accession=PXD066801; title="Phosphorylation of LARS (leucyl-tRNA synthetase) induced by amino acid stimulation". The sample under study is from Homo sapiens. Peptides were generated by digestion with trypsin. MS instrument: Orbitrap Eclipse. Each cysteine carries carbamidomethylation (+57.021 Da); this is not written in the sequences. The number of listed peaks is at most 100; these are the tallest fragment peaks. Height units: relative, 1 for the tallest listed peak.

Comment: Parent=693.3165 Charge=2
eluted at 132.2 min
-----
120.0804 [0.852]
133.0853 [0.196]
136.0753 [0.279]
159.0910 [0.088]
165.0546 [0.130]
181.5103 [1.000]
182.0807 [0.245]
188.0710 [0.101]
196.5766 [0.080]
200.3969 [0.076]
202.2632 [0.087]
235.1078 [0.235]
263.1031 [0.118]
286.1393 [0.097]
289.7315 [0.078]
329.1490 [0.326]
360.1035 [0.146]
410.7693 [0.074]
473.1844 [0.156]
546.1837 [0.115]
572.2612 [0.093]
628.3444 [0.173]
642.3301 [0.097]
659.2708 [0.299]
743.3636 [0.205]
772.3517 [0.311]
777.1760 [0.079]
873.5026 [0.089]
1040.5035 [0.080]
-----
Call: IWDDEIVADFY - highly likely, 85% or something unlisted - less likely, 15%
Modifications: none; Calculated mass: 1384.6187 Da; Share of listed intensity explained: 55%; Backbone bonds with an ion: 4 of 10; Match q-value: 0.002; Protein's organism: Homo sapiens; Precursor neutral mass: 1384.618 Da; Specificity: one end was not made by the enzyme; Order taken from the database: I1-E5, V7-D9
Ion assignments: y1 = 182.0807 | y2 = 329.1490 | b5 = 659.2708 | b6 = 772.3517 | int(DF-CO) = 235.1078 | int(DF) = 263.1031 | int(VAD) = 286.1393 | int(DDE) = 360.1035 | int(DDEI) = 473.1844 | int(WDDE) = 546.1837 | Imm-F = 120.0804 | Imm-Y = 136.0753 | Imm-W = 159.0910